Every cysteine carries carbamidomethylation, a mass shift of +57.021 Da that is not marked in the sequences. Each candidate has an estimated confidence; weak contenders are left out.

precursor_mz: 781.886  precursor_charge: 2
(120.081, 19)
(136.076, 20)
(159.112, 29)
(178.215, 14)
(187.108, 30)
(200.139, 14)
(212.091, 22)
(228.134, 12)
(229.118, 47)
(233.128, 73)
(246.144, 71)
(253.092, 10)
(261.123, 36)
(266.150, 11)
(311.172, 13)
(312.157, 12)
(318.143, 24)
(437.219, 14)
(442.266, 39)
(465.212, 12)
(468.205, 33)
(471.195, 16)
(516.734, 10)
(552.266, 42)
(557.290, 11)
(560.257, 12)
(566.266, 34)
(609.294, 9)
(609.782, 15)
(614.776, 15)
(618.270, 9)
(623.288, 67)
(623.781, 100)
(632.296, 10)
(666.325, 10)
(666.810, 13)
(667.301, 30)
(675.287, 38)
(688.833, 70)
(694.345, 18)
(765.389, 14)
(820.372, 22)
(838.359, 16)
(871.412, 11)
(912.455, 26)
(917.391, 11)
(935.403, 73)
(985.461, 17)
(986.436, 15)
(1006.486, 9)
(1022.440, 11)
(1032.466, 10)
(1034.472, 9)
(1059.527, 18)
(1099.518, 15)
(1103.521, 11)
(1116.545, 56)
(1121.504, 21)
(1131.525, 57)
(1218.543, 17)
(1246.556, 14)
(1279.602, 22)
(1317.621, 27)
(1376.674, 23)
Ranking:
1. VSPYGFFAHDPVNL | 99%
Chemical formula: C75H103N17O20
Matched intensity: 52%
Bonds covered: 11 of 13
Peptide ends: one end was not made by the enzyme
Residues whose order the peaks leave open: V1-S2, N13-L14
Marked peaks: 120.081: imm. F, 136.076: imm. Y, 159.112: a2, 187.108: b2, 228.134: y2-H2O, 229.118: y2-NH3, 233.128: internal PY-CO, 246.144: y2, 253.092: internal HD, 261.123: internal PY, 266.150: b3-H2O, 311.172: internal PVN, 312.157: internal DPV, 318.143: internal PYG, 442.266: y4, 465.212: internal PYGF, 471.195: internal FAHD, 557.290: y5, 609.782: b11++, 688.833: y12++, 694.345: y6, 765.389: y7, 912.455: y8, 1006.486: b9, 1059.527: y9, 1099.518: y10-NH3, 1116.545: y10, 1121.504: b10, 1218.543: b11, 1279.602: y11, 1317.621: b12, 1376.674: y12

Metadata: Experimental condition: run type: standard; material: synthetic tryptic peptide pool. Mass spectrometer Orbitrap Fusion ETD, fragmentation HCD. Sample: chemically synthesised peptides.